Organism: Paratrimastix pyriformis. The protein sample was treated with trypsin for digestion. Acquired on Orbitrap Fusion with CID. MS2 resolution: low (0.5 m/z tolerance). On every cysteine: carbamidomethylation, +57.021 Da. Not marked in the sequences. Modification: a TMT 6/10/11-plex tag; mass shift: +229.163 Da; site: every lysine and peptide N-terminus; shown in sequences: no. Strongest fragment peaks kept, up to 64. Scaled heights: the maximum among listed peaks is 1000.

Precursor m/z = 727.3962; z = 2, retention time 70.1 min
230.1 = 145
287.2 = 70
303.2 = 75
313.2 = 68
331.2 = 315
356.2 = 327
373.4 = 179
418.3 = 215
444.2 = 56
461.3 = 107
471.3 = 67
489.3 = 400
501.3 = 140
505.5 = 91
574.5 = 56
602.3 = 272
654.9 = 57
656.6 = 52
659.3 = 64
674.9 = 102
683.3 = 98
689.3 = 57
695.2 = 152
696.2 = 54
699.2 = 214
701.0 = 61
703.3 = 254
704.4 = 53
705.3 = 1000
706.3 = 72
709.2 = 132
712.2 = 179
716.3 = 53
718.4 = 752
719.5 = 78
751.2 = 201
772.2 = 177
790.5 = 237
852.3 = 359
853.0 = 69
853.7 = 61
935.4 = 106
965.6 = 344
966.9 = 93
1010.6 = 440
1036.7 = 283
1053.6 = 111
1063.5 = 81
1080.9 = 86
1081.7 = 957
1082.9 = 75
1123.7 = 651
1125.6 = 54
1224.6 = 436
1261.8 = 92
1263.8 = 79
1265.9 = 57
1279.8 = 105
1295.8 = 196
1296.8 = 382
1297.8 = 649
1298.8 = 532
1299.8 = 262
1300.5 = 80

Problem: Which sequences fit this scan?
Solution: TSALTSYGAPTR, probability 99%

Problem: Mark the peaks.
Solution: {"303.2": "a1", "331.2": "b1", "373.4": "y3", "418.3": "b2", "444.2": "y4", "461.3": "a3", "471.3": "b3-H2O", "489.3": "b3", "501.3": "y5", "574.5": "a4", "602.3": "b4", "703.3": "b5", "704.4": "b5 iso1", "718.4": "parent-H2O^2", "751.2": "y7", "790.5": "b6", "852.3": "y8", "935.4": "b7-H2O", "965.6": "y9", "1010.6": "b8", "1036.7": "y10", "1053.6": "a9", "1063.5": "b9-H2O", "1081.7": "b9", "1123.7": "y11", "1261.8": "b11-H2O", "1279.8": "b11"}